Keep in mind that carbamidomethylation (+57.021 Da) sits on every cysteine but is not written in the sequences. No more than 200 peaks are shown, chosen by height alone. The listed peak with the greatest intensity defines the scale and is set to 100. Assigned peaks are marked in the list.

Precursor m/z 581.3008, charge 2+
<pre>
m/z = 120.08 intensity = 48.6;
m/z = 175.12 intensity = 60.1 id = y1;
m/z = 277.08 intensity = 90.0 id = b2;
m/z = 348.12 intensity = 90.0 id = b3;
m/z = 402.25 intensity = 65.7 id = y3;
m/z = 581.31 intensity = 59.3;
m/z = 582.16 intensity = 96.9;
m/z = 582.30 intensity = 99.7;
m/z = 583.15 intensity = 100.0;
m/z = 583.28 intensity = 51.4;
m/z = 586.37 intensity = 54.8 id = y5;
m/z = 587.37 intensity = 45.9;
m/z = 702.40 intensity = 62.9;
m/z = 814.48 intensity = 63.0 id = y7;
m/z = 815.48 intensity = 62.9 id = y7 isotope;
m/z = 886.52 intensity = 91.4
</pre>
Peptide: M[Oxidation]EALDALLNR (0.99)
Mods: oxidation on M1
Chemical formula: C48H84N14O17S
Calculated mass: 1160.5860 Da
Error: +0.9 ppm
Precursor neutral mass: 1160.587 Da

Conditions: Recorded for this sample: material: biological traces on historical clothing; extract: SDS-PAGE single band, trypsin digest. Digest: trypsin. Instrument | Orbitrap Astral.